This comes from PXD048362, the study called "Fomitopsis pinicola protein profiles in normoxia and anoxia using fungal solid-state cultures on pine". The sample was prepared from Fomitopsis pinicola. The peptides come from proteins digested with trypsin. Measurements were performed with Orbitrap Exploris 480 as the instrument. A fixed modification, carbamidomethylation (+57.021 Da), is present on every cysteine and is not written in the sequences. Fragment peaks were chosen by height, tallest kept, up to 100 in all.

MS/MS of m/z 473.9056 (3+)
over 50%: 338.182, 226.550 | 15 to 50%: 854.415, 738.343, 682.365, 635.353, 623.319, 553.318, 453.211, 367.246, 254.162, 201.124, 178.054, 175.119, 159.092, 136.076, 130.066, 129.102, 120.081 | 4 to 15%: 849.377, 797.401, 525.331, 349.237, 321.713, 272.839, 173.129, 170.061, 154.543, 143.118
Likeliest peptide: RPLWEDGLDYR, 99%
Monoisotopic mass: 1418.6943 Da; Bonds covered: 9 of 10; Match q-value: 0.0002; From protein: Creatinase/aminopeptidase (FOMPIDRAFT_1025722, S8DQN6); Protein positions: 475-485
Peak assignments: 136.076 (Imm-Y), 159.092 (Imm-W), 175.119 (y1), 254.162 (b2), 338.182 (y2), 349.237 (b3-H2O), 367.246 (b3), 453.211 (y3), 525.331 (a4), 553.318 (b4), 623.319 (y5), 682.365 (b5), 738.343 (y6), 797.401 (b6), 849.377 (y7-H2O), 854.415 (b7)